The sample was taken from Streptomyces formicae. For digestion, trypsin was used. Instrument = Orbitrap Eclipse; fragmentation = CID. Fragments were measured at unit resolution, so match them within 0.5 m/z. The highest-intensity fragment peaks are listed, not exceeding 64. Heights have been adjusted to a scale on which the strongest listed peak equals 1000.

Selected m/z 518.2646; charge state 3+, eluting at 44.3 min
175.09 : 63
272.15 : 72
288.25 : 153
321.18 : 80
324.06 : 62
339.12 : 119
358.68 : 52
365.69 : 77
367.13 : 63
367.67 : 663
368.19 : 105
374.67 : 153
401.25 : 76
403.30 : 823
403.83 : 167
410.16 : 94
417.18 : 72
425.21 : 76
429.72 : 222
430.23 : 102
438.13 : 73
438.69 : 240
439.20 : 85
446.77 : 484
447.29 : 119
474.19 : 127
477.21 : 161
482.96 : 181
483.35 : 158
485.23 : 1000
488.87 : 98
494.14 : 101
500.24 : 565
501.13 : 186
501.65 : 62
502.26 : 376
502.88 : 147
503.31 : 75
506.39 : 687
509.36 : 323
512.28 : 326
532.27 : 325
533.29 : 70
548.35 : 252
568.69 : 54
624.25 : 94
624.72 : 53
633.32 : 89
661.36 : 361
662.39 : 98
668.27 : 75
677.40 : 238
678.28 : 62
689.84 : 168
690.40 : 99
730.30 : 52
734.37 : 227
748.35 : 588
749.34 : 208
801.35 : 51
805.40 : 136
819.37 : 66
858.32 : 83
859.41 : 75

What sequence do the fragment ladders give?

The uncharged mass of the precursor at m/z 518.2646 (3+) is 1551.772 Da.

y series, C-terminal residue first, counted from water plus a proton (19.018):
y1 175.09: +156.07 = R
y2 288.25: +113.16 = L/I
y3 417.18: +128.93 = E
y4 532.27: +115.09 = D
y5 661.36: +129.09 = E
y6 748.35: +86.99 = S
y7 819.37: +71.02 = A
What is left from the last y ion to MH+: 733.41 = a stretch that the mass alone does not identify

b ions in order from the N-terminus, measured from a proton (1.007):
b2 477.21: +476.20 = tentatively A + T, or D + G, after taking off the terminal +304.21, order unknown
b3 548.35: +71.14 = A
b4 677.40: +129.05 = E
b5 734.37: +56.97 = G
b6 805.40: +71.03 = A

Combined: [476.20]AEGASEDELR. These steps give only the mass of each gap. Leu and Ile weigh the same, so both are written L.

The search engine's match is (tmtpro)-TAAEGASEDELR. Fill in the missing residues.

(tmtpro)-TA accounts for the 476.20 gap (calc. 476.292).
The peptide's calculated mass is 1551.770 Da.

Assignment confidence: confident
Matched peaks:
m/z 403.30: b6 2+
m/z 748.35: y6
m/z 446.77: b7 2+
m/z 502.26: b8-H2O 2+
m/z 661.36: y5
m/z 512.28: precursor-H2O 3+
m/z 532.27: y4
m/z 548.35: b3
m/z 438.69: y8 2+
m/z 677.40: b4
m/z 734.37: b5
m/z 429.72: y8-H2O 2+
m/z 749.34: y6 isotope
m/z 689.84: b11 2+
m/z 477.21: b2
m/z 374.67: y6 2+
m/z 288.25: y2
m/z 805.40: b6
m/z 662.39: y5 isotope
m/z 624.25: b10-H2O 2+
m/z 410.16: y7 2+
m/z 633.32: b10 2+
m/z 365.69: y6-H2O 2+
m/z 401.25: y7-H2O 2+
m/z 417.18: y3
m/z 533.29: y4 isotope
m/z 819.37: y7
m/z 175.09: y1
m/z 678.28: b4 isotope
m/z 568.69: b9 2+
m/z 730.30: y6-H2O
m/z 801.35: y7-H2O